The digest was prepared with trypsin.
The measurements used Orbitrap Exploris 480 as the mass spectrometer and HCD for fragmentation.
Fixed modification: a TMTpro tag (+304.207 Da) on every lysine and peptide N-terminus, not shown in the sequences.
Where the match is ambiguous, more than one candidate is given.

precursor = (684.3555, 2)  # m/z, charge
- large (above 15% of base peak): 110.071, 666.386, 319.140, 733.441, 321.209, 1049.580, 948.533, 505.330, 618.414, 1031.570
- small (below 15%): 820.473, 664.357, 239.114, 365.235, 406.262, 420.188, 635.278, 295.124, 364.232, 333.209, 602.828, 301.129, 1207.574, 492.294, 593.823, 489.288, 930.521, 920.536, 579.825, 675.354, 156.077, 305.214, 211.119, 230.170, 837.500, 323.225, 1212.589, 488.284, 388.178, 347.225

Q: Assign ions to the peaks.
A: 319.140 = y2 +HY, 420.188 = y3 +T, 635.278 = y5 +SQ, 406.262 = b1 +T, 505.330 = b2 +V, 618.414 = b3 +I, 733.441 = b4 +D, 820.473 = b5 +S, 948.533 = b6 +Q, 1049.580 = b7 +T, 593.823 = b8++ +H, 301.129 = y2-H2O, 930.521 = b6-H2O, 1031.570 = b7-H2O, 920.536 = a6, 675.354 = p-H2O++, 211.119 = internal-TH-CO, 239.114 = internal-TH, 110.071 = Imm-H, 305.214 = cleaved tag

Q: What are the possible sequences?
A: TVIDSQTHY, 99%

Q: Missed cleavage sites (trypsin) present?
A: Missed cleavages: none.